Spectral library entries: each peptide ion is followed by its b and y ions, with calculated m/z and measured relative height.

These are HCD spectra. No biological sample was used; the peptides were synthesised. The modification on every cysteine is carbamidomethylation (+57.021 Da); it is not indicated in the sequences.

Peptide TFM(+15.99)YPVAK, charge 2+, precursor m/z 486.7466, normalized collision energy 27
147.113 57 y_1
218.150 16 y_2
249.123 23 b_2
396.159 14 b_3
414.271 37 y_4
436.223 37 y_7(2+)
577.334 43 y_5
724.370 100 y_6
871.438 13 y_7

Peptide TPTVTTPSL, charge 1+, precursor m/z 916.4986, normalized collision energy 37
132.102 2 y_1
199.108 100 b_2
219.134 18 y_2
300.155 56 b_3
316.187 59 y_3
399.224 31 b_4
417.234 9 y_4
500.271 12 b_5
601.319 2 b_6

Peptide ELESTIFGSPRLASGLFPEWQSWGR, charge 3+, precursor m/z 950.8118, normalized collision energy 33
175.119 8 y_1
232.140 5 y_2
243.134 35 b_2
372.177 17 b_3
410.198 1 y_6(2+)
418.220 4 y_3
459.209 3 b_4
505.252 12 y_4
523.246 28 y_8(2+)
560.256 6 b_5
596.780 6 y_9(2+)
633.310 10 y_5
673.340 2 b_6
819.390 27 y_6
895.460 1 y_15(2+)
943.987 18 y_16(2+)
948.432 11 y_7
987.503 14 y_17(2+)
1016.013 62 y_18(2+)
1016.523 74 b_19(2+)
1045.485 71 y_8
1089.548 100 y_19(2+)
1146.090 38 y_20(2+)
1192.553 11 y_9
1196.614 19 y_21(2+)
1240.130 31 y_22(2+)
1304.651 19 y_23(2+)
1305.637 21 y_10
1362.659 4 y_11
1449.691 4 y_12
1520.728 2 y_13
1545.791 2 b_15
1633.812 2 y_14
1658.875 3 b_16
1805.943 3 b_17

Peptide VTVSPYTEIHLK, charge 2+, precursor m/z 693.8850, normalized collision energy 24
147.113 11 y_1
201.123 33 b_2
260.197 6 y_2
300.192 3 b_3
387.224 32 b_4
397.256 8 y_3
452.250 3 y_7(2+)
500.777 43 y_8(2+)
510.340 4 y_4
544.293 43 y_9(2+)
593.827 29 y_10(2+)
639.382 4 y_5
644.351 16 y_11(2+)
740.430 5 y_6
903.493 13 y_7
1000.546 100 y_8
1087.578 66 y_9
1127.573 3 b_10
1186.647 27 y_10
1287.694 3 y_11

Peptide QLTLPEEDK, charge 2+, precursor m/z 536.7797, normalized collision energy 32
147.113 5 y_1
242.150 7 b_2
262.140 11 y_2
309.142 5 y_5(2+)
343.198 3 b_3
365.685 1 y_6(2+)
391.182 8 y_3
456.282 1 b_4
520.225 4 y_4
617.278 100 y_5
730.362 12 y_6
831.409 30 y_7
926.447 1 b_8
944.494 3 y_8

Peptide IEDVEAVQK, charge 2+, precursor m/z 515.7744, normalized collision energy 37
147.113 100 y_1
243.134 49 b_2
275.171 99 y_2
358.161 39 b_3
374.240 49 y_3
445.277 58 y_4
574.320 55 y_5
673.388 30 y_6
788.415 69 y_7
917.457 45 y_8

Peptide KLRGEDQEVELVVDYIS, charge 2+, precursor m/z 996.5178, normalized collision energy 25
219.134 7 y_2
382.197 3 y_3
497.224 4 y_4
592.799 7 b_10(2+)
649.341 24 b_11(2+)
695.361 4 y_6
698.875 46 b_12(2+)
699.378 25 b_6
748.409 27 b_13(2+)
805.923 91 b_14(2+)
827.437 2 b_7
875.928 2 y_15(2+)
887.455 81 b_15(2+)
943.997 100 b_16(2+)
956.480 4 b_8
1055.548 9 b_9
1184.591 5 b_10
1297.675 7 b_11
1396.743 8 b_12